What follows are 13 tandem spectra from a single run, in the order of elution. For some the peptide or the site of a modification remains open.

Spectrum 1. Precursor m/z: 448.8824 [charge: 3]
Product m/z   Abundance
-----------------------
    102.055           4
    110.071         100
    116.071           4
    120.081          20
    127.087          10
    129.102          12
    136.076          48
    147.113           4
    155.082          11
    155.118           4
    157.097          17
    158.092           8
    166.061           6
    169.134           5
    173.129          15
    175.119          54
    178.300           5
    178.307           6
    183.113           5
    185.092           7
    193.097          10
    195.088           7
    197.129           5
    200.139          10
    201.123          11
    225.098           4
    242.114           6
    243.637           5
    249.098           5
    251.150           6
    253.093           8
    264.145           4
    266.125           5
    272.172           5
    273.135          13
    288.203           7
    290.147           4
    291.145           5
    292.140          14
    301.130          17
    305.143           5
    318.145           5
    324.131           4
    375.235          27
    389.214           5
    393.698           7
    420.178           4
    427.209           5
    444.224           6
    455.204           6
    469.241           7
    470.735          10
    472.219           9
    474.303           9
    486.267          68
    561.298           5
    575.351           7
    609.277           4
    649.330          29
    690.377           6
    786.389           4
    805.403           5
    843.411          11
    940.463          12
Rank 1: SPGYPGHYPVDR
Conf.: 99%
Formula: C61H85N17O18
Bond coverage: 10 of 11
Precursor neutral mass: 1343.625 Da
Stretches of unproven order: S1-P2
Assigned peaks: 110.071 is imm H | 127.087 is PG-CO internal | 136.076 is imm Y | 155.082 is PG internal | 157.097 is a2 | 158.092 is y1-NH3 | 169.134 is PV-CO internal | 175.119 is y1 | 185.092 is b2 | 195.088 is GH internal | 197.129 is PV internal | 242.114 is b3 | 243.637 is y4++ | 273.135 is HY-CO internal | 290.147 is y2 | 292.140 is PGH internal | 301.130 is HY internal | 318.145 is PGY internal | 389.214 is y3 | 393.698 is y6++ | 455.204 is YPGH internal | 469.241 is y4-NH3 | 470.735 is y8++ | 472.219 is PGYPG internal | 486.267 is y4 | 609.277 is PGYPGH internal | 649.330 is y5 | 786.389 is y6 | 843.411 is y7 | 940.463 is y8

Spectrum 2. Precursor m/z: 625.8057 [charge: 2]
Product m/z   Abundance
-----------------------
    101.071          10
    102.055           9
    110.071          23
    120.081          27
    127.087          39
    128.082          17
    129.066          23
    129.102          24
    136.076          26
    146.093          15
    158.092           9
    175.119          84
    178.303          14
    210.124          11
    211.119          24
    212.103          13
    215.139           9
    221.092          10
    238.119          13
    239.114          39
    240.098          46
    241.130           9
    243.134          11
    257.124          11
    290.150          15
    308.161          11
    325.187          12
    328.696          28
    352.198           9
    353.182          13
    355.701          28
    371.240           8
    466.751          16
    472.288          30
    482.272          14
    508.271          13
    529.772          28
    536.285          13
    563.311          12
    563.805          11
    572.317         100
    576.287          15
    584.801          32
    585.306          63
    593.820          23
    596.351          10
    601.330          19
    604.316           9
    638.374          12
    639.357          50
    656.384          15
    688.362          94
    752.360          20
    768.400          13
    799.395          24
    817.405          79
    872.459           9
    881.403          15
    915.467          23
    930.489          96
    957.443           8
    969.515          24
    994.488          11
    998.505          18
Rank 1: QQLESETLM(+15.99)R
Conf.: 99%
Formula: C50H87N15O20S
Bond coverage: 5 of 9
Precursor neutral mass: 1249.597 Da
Stretches of unproven order: S5-E6, T7-M9
Assigned peaks: 101.071 is a1 | 102.055 is imm E | 158.092 is y1-NH3 | 175.119 is y1 | 239.114 is b2-H2O | 240.098 is b2-NH3 | 257.124 is b2 | 352.198 is b3-H2O | 353.182 is b3-NH3 | 371.240 is y3-CH4SO | 472.288 is y4-CH4SO | 536.285 is y4 | 601.330 is y5-CH4SO | 688.362 is y6-CH4SO | 752.360 is y6 | 817.405 is y7-CH4SO | 881.403 is y7 | 930.489 is y8-CH4SO | 994.488 is y8

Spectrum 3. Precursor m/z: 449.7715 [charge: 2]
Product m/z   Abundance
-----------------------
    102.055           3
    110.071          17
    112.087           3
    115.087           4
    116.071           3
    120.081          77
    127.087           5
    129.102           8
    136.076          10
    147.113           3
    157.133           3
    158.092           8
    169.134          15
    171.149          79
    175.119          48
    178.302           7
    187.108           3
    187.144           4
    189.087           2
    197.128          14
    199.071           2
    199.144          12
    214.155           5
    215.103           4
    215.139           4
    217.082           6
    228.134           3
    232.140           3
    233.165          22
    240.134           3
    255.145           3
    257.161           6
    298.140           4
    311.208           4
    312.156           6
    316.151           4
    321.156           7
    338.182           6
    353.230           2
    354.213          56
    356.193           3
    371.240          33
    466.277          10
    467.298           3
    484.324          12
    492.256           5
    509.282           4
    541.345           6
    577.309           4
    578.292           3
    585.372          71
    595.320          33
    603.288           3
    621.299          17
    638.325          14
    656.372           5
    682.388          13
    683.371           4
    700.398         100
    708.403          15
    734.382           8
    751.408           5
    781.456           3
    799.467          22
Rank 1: VVDTLPVR
Conf.: 99%
Formula: C40H71N11O12
Bond coverage: 6 of 7
Precursor neutral mass: 897.528 Da
Stretches of unproven order: P6-V7
Assigned peaks: 112.087 is imm R-NH3 | 158.092 is y1-NH3 | 169.134 is PV-CO internal | 171.149 is a2 | 175.119 is y1 | 187.108 is VD-CO internal | 187.144 is TL-CO internal | 189.087 is DT-CO internal | 197.128 is PV internal | 199.071 is DT-H2O internal | 199.144 is b2 | 215.103 is VD internal | 215.139 is TL internal | 217.082 is DT internal | 257.161 is y2-NH3 | 298.140 is VDT-H2O internal | 316.151 is VDT internal | 353.230 is y3-H2O | 354.213 is y3-NH3 | 371.240 is y3 | 467.298 is y4-NH3 | 484.324 is y4 | 585.372 is y5 | 682.388 is y6-H2O | 683.371 is y6-NH3 | 700.398 is y6 | 781.456 is y7-H2O | 799.467 is y7

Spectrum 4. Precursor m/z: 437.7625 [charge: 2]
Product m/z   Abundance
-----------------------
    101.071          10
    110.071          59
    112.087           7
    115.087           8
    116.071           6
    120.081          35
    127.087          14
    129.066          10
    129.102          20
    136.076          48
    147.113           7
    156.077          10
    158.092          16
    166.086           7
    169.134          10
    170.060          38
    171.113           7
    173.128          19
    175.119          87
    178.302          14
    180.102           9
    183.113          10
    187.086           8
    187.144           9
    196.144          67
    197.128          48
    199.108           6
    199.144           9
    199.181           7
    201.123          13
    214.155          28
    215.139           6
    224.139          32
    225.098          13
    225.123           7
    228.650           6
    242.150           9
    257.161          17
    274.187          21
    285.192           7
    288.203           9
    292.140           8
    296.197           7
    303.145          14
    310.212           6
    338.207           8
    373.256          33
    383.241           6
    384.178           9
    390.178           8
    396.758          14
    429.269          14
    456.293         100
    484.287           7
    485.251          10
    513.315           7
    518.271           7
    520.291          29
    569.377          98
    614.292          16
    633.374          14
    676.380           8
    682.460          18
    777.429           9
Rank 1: QLIM(+15.99)VVR
Conf.: 99%
Formula: C38H71N11O10S
Bond coverage: 5 of 6
Precursor neutral mass: 873.510 Da
Stretches of unproven order: Q1-L2
Assigned peaks: 101.071 is a1 | 112.087 is imm R-NH3 | 158.092 is y1-NH3 | 175.119 is y1 | 214.155 is a2 | 224.139 is b2-H2O | 225.123 is b2-NH3 | 242.150 is b2 | 257.161 is y2-NH3 | 274.187 is y2 | 338.207 is b3-NH3 | 373.256 is y3 | 456.293 is y4-CH4SO | 520.291 is y4 | 569.377 is y5-CH4SO | 633.374 is y5 | 682.460 is y6-CH4SO

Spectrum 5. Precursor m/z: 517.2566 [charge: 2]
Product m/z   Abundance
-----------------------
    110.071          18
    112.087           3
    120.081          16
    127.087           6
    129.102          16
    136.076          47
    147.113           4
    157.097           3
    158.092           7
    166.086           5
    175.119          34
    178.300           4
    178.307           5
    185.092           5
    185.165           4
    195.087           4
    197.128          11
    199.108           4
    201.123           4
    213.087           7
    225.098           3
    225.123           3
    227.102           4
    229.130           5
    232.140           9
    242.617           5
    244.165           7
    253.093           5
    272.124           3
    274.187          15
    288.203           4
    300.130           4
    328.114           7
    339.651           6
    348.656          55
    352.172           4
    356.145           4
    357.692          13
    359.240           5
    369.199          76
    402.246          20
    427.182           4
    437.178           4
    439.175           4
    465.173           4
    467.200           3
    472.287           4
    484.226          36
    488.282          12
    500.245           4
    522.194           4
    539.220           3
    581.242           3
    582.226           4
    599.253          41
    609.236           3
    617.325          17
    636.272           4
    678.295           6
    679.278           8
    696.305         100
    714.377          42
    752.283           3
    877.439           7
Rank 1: (-17.03)-QIIPDDHGR
Conf.: 99%
Formula: C44H68N14O15
Bond coverage: 7 of 8
Precursor neutral mass: 1032.499 Da
Stretches of unproven order: Q1-I2
Assigned peaks: 110.071 is imm H | 112.087 is imm R-NH3 | 158.092 is y1-NH3 | 175.119 is y1 | 185.092 is PD-CO internal | 195.087 is HG internal | 197.128 is a2 | 213.087 is PD internal | 225.098 is DH-CO internal | 225.123 is b2 | 232.140 is y2 | 242.617 is y4++ | 253.093 is DH internal | 300.130 is y5++ | 328.114 is PDD internal | 339.651 is y6-H2O++ | 348.656 is y6++ | 352.172 is y3-NH3 | 369.199 is y3 | 465.173 is PDDH internal | 467.200 is y4-NH3 | 484.226 is y4 | 522.194 is PDDHG internal | 581.242 is y5-H2O | 582.226 is y5-NH3 | 599.253 is y5 | 678.295 is y6-H2O | 679.278 is y6-NH3 | 696.305 is y6

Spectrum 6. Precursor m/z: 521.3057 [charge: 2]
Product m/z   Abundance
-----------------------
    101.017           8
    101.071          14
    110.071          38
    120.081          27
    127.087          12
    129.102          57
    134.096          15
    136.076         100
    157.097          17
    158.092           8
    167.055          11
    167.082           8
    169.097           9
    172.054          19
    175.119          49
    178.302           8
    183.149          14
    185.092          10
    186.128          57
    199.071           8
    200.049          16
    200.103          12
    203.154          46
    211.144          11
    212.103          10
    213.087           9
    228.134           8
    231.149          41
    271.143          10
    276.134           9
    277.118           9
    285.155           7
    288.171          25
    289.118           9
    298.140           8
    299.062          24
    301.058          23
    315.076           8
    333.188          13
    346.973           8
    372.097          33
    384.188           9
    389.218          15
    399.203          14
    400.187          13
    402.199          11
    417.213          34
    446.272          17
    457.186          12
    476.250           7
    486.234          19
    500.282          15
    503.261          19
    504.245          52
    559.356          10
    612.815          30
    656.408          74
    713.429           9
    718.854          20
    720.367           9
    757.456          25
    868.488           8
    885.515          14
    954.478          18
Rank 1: VGQTLGTIPR
Conf.: 90%
Formula: C45H80N14O14
Bond coverage: 4 of 9
Precursor neutral mass: 1040.597 Da
Stretches of unproven order: V1-G2, L5-P9
Assigned peaks: 101.071 is imm Q | 129.102 is a2 | 157.097 is b2 | 158.092 is y1-NH3 | 175.119 is y1 | 285.155 is b3 | 656.408 is y6 | 757.456 is y7 | 868.488 is y8-NH3 | 885.515 is y8

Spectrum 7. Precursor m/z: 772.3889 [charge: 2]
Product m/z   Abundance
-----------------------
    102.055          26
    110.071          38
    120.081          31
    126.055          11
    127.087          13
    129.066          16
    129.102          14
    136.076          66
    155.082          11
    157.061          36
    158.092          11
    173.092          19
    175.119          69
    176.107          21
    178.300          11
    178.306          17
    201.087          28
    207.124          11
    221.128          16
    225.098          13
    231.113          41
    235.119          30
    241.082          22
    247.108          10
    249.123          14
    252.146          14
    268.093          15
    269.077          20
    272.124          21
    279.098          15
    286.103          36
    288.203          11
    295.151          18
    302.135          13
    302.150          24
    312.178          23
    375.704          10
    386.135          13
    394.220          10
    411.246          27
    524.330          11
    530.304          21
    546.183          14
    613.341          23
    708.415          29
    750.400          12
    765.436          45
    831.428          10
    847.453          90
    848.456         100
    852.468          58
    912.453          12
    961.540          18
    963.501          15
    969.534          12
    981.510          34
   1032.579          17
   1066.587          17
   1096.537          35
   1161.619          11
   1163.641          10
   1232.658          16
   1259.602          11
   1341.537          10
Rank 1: FTAEALPHM(+15.99)ANLGR
Conf.: 60%
Precursor neutral mass: 1542.763 Da
Assigned peaks: 102.055 is imm E | 110.071 is imm H | 120.081 is imm F | 158.092 is y1-NH3 | 175.119 is y1 | 221.128 is a2 | 231.113 is b2-H2O | 249.123 is b2 | 302.150 is b3-H2O | 530.304 is y5 | 613.341 is y6-CH4SO | 750.400 is y7-CH4SO | 847.453 is y8-CH4SO

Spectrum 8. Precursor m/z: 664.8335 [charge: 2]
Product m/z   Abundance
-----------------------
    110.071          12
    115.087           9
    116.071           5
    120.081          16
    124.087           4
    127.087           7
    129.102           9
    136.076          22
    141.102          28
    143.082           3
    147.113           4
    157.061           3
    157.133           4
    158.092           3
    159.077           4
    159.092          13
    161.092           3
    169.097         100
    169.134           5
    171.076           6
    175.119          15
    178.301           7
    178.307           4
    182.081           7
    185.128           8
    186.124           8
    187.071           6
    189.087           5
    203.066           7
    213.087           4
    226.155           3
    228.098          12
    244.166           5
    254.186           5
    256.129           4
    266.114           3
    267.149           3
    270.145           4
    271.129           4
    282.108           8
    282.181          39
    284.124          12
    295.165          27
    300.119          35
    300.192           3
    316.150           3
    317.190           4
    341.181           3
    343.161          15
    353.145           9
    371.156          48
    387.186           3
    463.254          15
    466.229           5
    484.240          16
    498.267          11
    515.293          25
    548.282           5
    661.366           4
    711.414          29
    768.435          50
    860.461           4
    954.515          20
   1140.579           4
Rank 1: STGEWGPVPATAR
Conf.: 99%
Formula: C58H89N17O19
Bond coverage: 6 of 12
Precursor neutral mass: 1327.652 Da
Stretches of unproven order: S1-T2, G3-E4, P7-V8, P9-A12
Assigned peaks: 158.092 is y1-NH3 | 159.092 is imm W | 161.092 is a2 | 171.076 is b2-H2O | 175.119 is y1 | 189.087 is b2 | 228.098 is b3-H2O | 270.145 is PAT internal | 341.181 is PATA internal | 498.267 is y5-NH3 | 515.293 is y5 | 711.414 is y7 | 768.435 is y8 | 954.515 is y9 | 1140.579 is y11

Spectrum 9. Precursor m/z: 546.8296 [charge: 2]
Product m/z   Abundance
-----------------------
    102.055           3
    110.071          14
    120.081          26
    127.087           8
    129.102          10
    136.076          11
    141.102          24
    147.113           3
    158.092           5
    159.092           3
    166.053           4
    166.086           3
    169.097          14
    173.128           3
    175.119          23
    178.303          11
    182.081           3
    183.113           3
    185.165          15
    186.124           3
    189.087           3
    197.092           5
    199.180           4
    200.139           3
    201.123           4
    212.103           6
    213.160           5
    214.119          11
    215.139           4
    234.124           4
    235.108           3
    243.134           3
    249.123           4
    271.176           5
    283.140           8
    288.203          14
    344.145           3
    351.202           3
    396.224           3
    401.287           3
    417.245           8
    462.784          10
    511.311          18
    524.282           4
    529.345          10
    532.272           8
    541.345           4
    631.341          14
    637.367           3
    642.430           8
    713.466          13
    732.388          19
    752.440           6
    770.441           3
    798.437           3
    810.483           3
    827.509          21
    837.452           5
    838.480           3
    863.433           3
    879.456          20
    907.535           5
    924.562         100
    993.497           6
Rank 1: APPNAIQILR
Conf.: 99%
Formula: C49H85N15O13
Bond coverage: 9 of 9
Precursor neutral mass: 1091.645 Da
Stretches of unproven order: none
Assigned peaks: 141.102 is a2 | 158.092 is y1-NH3 | 169.097 is b2 | 175.119 is y1 | 212.103 is PN internal | 271.176 is y2-NH3 | 283.140 is PNA internal | 288.203 is y2 | 396.224 is PNAI internal | 401.287 is y3 | 462.784 is y8++ | 511.311 is y9++ | 524.282 is PNAIQ internal | 529.345 is y4 | 637.367 is PNAIQI internal | 642.430 is y5 | 713.466 is y6 | 810.483 is y7-NH3 | 827.509 is y7 | 907.535 is y8-NH3 | 924.562 is y8

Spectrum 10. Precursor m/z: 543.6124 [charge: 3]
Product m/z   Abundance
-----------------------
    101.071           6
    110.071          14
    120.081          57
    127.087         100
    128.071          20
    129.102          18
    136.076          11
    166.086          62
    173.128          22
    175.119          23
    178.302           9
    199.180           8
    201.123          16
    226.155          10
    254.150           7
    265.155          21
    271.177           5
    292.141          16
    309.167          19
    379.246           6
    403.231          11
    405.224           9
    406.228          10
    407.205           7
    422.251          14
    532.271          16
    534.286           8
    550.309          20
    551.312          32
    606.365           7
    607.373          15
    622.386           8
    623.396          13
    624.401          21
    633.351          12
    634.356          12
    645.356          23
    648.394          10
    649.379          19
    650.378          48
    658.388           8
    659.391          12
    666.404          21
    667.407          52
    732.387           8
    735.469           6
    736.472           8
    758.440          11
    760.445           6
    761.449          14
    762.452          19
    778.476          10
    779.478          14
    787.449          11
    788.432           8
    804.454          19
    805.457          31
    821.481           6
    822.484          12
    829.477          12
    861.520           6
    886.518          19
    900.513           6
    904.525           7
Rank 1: NEGGTAQAAAIIEVER
Conf.: 90%
Formula: C67H113N21O26
Bond coverage: 8 of 15
Precursor neutral mass: 1627.815 Da
Stretches of unproven order: N1-A6, Q7-A8, V14-E15
Assigned peaks: 101.071 is imm Q | 175.119 is y1 | 403.231 is y3 | 532.271 is y4 | 550.309 is y10++ | 645.356 is y5 | 758.440 is y6 | 829.477 is y7 | 900.513 is y8

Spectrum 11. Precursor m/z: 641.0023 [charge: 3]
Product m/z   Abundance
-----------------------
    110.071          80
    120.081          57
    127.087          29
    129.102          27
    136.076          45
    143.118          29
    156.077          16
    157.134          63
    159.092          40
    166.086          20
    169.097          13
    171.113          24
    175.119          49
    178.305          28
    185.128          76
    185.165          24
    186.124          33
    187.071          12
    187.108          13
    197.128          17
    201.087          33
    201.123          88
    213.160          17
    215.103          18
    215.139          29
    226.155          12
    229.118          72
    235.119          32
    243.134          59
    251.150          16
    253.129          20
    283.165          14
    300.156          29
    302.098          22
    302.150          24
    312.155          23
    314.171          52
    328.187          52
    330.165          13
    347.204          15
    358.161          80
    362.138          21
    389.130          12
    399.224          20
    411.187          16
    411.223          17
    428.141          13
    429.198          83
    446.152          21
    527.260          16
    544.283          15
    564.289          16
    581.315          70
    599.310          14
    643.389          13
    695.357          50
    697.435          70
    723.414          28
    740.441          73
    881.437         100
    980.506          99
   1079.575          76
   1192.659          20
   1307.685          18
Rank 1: IAVGSDADIVVWNPHATR
Conf.: 99%
Formula: C85H133N25O26
Bond coverage: 10 of 17
Precursor neutral mass: 1919.985 Da
Stretches of unproven order: I1-A2, V3-A7, P14-H15, A16-T17
Assigned peaks: 110.071 is imm H | 157.134 is a2 | 159.092 is imm W | 175.119 is y1 | 185.128 is b2 | 300.156 is ADI internal | 302.098 is DAD internal | 328.187 is DIV internal | 347.204 is y3 | 389.130 is SDAD internal | 399.224 is ADIV internal | 564.289 is y5-NH3 | 581.315 is y5 | 695.357 is y6 | 881.437 is y7 | 980.506 is y8 | 1079.575 is y9 | 1192.659 is y10 | 1307.685 is y11

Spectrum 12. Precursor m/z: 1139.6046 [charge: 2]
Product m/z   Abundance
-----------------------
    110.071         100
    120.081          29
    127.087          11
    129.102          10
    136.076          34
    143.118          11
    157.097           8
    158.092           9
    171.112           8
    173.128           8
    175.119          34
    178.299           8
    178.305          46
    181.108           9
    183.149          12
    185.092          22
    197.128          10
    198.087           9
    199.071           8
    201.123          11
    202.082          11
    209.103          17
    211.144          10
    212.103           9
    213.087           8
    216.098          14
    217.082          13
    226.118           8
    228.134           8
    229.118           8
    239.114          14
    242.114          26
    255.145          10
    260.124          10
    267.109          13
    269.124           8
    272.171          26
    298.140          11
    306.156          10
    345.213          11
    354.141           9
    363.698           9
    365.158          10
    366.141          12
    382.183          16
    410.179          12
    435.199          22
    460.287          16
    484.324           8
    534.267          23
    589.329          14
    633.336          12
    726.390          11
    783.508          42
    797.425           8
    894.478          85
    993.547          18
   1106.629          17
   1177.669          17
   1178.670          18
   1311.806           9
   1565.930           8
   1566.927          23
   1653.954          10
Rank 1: SNAHTDSPSASVLIDSIVLVPR
Conf.: 90%
Formula: C98H164N28O34
Bond coverage: 7 of 21
Precursor neutral mass: 2277.195 Da
Stretches of unproven order: S1-N2, A3-H4, T5-S7, P8-D15, S16-V18, L19-V20
Assigned peaks: 110.071 is imm H | 158.092 is y1-NH3 | 175.119 is y1 | 202.082 is b2 | 255.145 is y2-NH3 | 272.171 is y2 | 354.141 is HTD internal | 382.183 is a4 | 410.179 is b4 | 484.324 is y4 | 783.508 is y7 | 1565.930 is y15

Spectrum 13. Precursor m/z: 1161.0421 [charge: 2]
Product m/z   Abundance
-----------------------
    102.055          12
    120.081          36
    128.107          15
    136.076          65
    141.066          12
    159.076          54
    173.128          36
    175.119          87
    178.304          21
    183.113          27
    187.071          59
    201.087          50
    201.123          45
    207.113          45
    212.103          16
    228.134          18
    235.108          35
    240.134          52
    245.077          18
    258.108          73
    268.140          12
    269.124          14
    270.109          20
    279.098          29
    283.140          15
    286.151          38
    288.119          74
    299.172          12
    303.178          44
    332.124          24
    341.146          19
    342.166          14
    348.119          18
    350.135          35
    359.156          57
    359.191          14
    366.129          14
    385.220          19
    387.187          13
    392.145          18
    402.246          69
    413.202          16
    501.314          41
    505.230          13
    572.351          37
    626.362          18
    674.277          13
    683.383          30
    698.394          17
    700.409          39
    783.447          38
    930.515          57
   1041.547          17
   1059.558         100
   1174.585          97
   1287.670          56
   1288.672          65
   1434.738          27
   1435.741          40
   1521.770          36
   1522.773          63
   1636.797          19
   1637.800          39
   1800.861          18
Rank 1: VTGEAYDSFIDEFM(+15.99)QAVVQR
Conf.: 90%
Formula: C102H153N25O35S
Bond coverage: 8 of 19
Precursor neutral mass: 2320.070 Da
Stretches of unproven order: V1-T2, G3-E4, A5-M14
Assigned peaks: 102.055 is imm E | 120.081 is imm F | 136.076 is imm Y | 173.128 is a2 | 175.119 is y1 | 183.113 is b2-H2O | 201.123 is b2 | 240.134 is b3-H2O | 258.108 is GEA internal | 270.109 is TGE-H2O internal | 286.151 is y2-NH3 | 288.119 is TGE internal | 299.172 is QAV internal | 303.178 is y2 | 348.119 is YDS-H2O internal | 350.135 is AYD internal | 359.156 is TGEA internal | 359.191 is a4 | 366.129 is YDS internal | 385.220 is y3-NH3 | 387.187 is b4 | 392.145 is DEF internal | 402.246 is y3 | 501.314 is y4 | 505.230 is FIDE internal | 572.351 is y5 | 683.383 is y6-NH3 | 700.409 is y6 | 783.447 is y7-CH4SO | 930.515 is y8-CH4SO | 1059.558 is y9-CH4SO | 1174.585 is y10-CH4SO | 1287.670 is y11-CH4SO | 1288.672 is y11-CH4SO iso1 | 1434.738 is y12-CH4SO | 1435.741 is y12-CH4SO iso1 | 1521.770 is y13-CH4SO | 1522.773 is y13-CH4SO iso1 | 1636.797 is y14-CH4SO

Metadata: The sample analysed here came from Scylla paramamosain. Gill proteins extracted with 8 M urea and sonication, cleaned up, separated by SDS-PAGE in five fractions, in-gel trypsin digestion, fractions pooled; C18 nanoLC with 194 min gradient on Orbitrap Fusion Lumos, DDA HCD; MaxQuant LFQ. Proteolytic enzyme: trypsin. Spectra were recorded on Orbitrap Fusion Lumos using HCD fragmentation.